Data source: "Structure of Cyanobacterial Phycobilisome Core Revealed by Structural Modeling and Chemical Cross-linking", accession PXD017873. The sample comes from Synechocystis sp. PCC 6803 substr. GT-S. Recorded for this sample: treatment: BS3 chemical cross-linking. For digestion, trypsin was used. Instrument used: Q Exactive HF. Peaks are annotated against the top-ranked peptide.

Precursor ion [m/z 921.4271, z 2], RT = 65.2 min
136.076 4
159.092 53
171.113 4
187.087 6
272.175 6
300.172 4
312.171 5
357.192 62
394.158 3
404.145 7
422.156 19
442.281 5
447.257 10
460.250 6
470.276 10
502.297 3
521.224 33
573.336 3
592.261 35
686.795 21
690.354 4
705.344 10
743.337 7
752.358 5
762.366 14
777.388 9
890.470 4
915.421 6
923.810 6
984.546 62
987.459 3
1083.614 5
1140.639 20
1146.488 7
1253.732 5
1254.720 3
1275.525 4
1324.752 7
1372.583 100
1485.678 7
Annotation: y4 (460.250); y6 +YE (752.358); y7 +Y (915.421); y9 +C[+57.0215]A (1146.488); y10 +E (1275.525); y11 +P (1372.583); y11(2+) (686.795); y12 +L (1485.678); y12(2+) (743.337); b2 +GI (171.113); b3 +W (357.192); b4 +L (470.276); a4 (442.281); internal IW-28 (272.175); internal IW (300.172); imm. Y (136.076); imm. W (159.092)
Proposed peptide: GIWLPEC[+57.0215]AYYEGVER 99%
Modifications: carbamidomethylation on C7
Chemical formula: C84H120N20O25S
Calculated monoisotopic mass: 1840.8454 Da
Mass error: -3.1 ppm
Matched intensity: 53%
Precursor neutral mass: 1840.840 Da
Residues whose order the peaks leave open: G1-I2, C7-A8, Y10-E11, G12-R15